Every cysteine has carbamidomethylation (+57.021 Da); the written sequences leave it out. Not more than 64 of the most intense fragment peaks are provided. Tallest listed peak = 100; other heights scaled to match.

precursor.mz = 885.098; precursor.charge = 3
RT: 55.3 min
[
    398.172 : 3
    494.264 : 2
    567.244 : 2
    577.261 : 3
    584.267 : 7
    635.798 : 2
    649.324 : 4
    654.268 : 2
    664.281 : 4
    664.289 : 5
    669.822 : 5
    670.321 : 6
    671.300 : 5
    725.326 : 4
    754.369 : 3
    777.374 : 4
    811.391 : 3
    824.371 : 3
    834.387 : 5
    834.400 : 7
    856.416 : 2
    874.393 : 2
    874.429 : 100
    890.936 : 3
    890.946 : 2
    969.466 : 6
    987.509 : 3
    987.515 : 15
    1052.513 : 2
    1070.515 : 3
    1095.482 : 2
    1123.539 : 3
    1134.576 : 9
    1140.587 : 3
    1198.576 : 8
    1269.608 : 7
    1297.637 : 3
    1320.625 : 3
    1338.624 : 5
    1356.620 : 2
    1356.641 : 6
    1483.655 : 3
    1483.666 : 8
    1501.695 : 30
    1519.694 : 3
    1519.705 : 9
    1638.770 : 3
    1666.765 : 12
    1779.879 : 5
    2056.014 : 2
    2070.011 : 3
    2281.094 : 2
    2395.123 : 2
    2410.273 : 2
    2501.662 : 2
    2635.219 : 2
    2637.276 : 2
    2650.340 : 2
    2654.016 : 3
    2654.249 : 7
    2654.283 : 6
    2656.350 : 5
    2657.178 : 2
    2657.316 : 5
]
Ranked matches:
- DSNGPISAGGITAGASYFIPLSSEGER (confidence 99%)
PTMs: none; Explained intensity: 69%; Bonds covered: 14 of 26; Observed mass: 2652.272 Da; Order not fixed by the main ion series: D1-G4, P5-I6, A8-I11, A13-G14, S23-R27
Peak labels: [(874.429, "y8+"), (1501.695, "b17-H2O+"), (1666.765, "b18+"), (1519.705, "b17+"), (1134.576, "y10+"), (1198.576, "b14+"), (834.400, "y16-NH3++"), (584.267, "b6+"), (1269.608, "b15+"), (1356.641, "b16+"), (969.466, "b11+"), (664.289, "y6+"), (1338.624, "b16-H2O+"), (1779.879, "b19+"), (671.300, "b7+"), (777.374, "y7+"), (649.324, "y11++"), (987.509, "y9+"), (1123.539, "b13-H2O+"), (577.261, "y5+"), (1297.637, "y11+"), (1140.587, "y23++"), (1070.515, "b12+"), (1638.770, "a18+"), (398.172, "internal-SYF"), (2070.011, "y21+"), (856.416, "y8-H2O+"), (494.264, "y9++"), (654.268, "b7-NH3+"), (567.244, "b6-NH3+"), (890.946, "y17-NH3++"), (1052.513, "b12-H2O+")]

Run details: The sample material stems from Chryseobacterium nematophagum. The sample: material: culture supernatant (secreted proteins); time: overnight culture; extract: TCA precipitation. Proteins were digested with trypsin. Measurements were performed with timsTOF HT as the instrument.